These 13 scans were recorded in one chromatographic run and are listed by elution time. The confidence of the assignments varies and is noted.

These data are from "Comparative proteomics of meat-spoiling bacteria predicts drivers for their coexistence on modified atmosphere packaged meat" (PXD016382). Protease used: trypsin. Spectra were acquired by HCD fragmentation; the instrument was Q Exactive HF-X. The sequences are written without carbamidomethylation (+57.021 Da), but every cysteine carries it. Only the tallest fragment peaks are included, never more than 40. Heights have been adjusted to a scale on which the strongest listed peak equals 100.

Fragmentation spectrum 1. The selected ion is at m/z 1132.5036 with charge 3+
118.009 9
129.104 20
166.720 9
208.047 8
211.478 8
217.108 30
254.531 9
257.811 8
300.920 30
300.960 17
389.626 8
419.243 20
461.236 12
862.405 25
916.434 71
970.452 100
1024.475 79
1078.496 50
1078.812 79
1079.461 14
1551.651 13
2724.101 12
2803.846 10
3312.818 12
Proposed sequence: not identified

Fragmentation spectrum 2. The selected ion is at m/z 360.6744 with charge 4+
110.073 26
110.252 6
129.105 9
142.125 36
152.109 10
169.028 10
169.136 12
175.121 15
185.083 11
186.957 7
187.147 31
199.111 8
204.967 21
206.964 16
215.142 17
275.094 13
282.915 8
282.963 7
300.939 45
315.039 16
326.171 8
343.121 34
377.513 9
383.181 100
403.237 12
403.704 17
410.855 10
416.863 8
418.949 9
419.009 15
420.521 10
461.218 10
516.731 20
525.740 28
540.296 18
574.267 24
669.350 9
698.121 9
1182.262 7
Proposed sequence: not identified

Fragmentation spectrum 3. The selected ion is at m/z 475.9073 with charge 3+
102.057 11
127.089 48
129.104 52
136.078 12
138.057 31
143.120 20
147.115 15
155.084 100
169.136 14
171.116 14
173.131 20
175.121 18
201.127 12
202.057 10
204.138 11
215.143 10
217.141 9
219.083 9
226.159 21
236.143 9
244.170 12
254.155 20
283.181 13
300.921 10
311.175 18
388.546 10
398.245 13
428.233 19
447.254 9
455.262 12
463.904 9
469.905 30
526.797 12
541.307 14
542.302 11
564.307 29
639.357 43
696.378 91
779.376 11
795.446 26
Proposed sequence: EDETDKEYLKR
Confidence: very low, 30%
Not ruled out: something unlisted (moderate, 70%)
Peak annotations:
469.905  parent-H2O³⁺
175.121  y1
136.078  imm(Y)
526.797  y8²⁺

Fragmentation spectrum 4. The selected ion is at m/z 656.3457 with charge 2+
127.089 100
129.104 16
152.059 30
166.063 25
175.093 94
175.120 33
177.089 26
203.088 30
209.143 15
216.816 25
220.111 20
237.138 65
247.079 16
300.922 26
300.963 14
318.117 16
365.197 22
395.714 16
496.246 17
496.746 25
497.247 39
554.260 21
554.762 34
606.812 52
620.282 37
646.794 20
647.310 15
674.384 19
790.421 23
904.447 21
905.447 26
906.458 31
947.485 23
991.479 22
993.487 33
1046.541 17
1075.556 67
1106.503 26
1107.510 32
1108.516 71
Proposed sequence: VHQEASTEALAR
Confidence: moderate, 80%
Not ruled out: something unlisted (very low, 20%)
Peak annotations:
1075.556  y10
237.138  b2
606.812  y11²⁺
175.120  y1
947.485  y9
365.197  b3
209.143  a2

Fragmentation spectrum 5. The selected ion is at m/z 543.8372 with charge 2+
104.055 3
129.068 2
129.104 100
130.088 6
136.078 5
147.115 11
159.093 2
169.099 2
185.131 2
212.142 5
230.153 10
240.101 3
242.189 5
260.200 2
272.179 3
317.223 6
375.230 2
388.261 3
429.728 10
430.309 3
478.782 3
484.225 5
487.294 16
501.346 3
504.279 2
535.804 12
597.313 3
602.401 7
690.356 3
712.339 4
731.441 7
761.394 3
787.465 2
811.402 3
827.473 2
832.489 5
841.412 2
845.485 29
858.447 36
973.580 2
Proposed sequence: no reliable match

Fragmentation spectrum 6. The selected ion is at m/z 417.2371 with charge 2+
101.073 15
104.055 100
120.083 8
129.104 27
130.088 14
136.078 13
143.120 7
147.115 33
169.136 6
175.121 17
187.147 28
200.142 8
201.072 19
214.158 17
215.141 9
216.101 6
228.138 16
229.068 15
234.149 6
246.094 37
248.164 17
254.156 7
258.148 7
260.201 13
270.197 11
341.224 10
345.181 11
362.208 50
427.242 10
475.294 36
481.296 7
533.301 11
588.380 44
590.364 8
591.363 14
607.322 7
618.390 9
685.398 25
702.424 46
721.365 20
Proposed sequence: MNLINTK
Confidence: very high, 98%
Peak annotations:
104.055  imm(M)
362.208  y3
702.424  y6
588.380  y5
246.094  b2
475.294  y4
147.115  y1
129.104  y1-H2O
685.398  y6-NH3
248.164  y2
228.138  int NL
229.068  b2-NH3
130.088  y1-NH3
345.181  y3-NH3
341.224  int NLI
200.142  int NL-CO
216.101  int NT

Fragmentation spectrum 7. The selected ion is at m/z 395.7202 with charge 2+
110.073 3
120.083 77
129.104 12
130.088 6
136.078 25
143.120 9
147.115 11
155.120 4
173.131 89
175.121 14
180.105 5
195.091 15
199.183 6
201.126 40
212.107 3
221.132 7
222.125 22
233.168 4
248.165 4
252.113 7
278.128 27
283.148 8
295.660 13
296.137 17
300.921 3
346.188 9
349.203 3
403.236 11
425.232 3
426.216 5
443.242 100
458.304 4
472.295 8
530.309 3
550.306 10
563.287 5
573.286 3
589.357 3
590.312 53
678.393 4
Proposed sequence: SLFPNGR
Confidence: moderate, 65%
Not ruled out: something unlisted (very low, 35%)
Peak annotations:
443.242  y4
173.131  a2
120.083  imm(F)
590.312  y5
201.126  b2
222.125  y4²⁺
175.121  y1
295.660  y5²⁺
346.188  y3
426.216  y4-NH3
573.286  y5-NH3
212.107  int PN
425.232  y4-H2O

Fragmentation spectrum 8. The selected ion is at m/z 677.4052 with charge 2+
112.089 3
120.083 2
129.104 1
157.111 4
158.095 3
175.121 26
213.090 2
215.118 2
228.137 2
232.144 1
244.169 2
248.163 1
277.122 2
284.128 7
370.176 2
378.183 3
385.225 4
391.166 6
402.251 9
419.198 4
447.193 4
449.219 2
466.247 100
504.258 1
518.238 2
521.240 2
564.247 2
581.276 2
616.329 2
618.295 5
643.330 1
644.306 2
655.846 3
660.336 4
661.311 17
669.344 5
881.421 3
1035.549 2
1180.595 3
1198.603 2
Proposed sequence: DVNIRVPGIAATK
Confidence: low, 45%
Not ruled out: something unlisted (low, 55%)
Peak annotations:
248.163  y2

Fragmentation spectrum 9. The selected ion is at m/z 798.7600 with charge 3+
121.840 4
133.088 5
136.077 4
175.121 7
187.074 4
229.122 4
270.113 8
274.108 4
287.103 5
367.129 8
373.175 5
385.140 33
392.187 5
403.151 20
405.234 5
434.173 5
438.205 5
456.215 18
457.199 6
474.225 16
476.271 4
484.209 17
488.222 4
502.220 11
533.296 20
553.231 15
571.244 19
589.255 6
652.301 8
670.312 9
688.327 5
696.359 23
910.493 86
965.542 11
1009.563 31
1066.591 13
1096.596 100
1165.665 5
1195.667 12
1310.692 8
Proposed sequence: IDYIVHQMALAGLEQHM[+15.9949]PLAK
Confidence: very low, 30%
Not ruled out: IDYIVHQM[+15.9949]ALAGLEQHMPLAK (very low, 25%); something unlisted (low, 45%)
Positional isomers that this scan does not fully resolve.
Peak annotations (top candidate):
392.187  b3
229.122  b2
136.077  imm(Y)

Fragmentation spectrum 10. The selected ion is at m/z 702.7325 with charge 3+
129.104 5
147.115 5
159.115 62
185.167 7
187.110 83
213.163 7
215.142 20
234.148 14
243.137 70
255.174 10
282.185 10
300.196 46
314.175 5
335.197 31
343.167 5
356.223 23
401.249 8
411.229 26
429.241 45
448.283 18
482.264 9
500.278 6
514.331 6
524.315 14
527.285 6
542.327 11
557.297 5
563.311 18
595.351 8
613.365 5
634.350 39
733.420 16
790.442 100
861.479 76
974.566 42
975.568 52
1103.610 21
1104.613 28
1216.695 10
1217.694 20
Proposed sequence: unassigned

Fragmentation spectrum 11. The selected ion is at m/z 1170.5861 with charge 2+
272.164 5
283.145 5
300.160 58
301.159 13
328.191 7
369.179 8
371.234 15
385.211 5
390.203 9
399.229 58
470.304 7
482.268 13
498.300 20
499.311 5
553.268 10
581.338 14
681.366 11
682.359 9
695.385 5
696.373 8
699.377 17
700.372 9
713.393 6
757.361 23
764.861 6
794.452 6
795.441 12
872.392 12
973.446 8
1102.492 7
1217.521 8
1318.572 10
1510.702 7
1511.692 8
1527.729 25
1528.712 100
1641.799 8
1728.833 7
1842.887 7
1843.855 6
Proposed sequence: no reliable match

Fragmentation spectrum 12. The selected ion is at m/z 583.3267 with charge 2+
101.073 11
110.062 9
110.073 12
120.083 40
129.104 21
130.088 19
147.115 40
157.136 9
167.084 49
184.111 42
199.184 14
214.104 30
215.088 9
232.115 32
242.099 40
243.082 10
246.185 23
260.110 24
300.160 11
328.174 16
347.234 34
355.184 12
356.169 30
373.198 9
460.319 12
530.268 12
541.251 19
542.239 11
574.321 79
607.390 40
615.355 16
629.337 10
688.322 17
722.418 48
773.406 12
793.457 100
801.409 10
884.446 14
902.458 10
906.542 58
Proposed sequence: QMLALGLEYK
Confidence: very low, 15%
Not ruled out: QLMALGLEYK (very low, 10%); something unlisted (moderate, 75%)
These differ by one swap of neighbours.
Peak annotations (top candidate):
793.457  y7
574.321  parent-H2O²⁺
906.542  y8
722.418  y6
242.099  b2-H2O
147.115  y1
232.115  a2
356.169  b3-NH3
260.110  b2
129.104  y1-H2O
130.088  y1-NH3
355.184  b3-H2O
101.073  a1
300.160  int GLE
243.082  b2-NH3
373.198  b3

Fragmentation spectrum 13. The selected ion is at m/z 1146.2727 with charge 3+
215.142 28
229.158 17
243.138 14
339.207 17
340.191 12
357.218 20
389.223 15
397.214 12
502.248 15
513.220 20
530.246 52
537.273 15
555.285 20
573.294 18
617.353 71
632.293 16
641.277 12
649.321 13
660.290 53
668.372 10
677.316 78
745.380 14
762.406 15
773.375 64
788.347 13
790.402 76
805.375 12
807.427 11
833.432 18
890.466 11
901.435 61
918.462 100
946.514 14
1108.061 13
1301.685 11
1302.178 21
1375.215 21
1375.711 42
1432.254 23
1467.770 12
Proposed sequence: not identified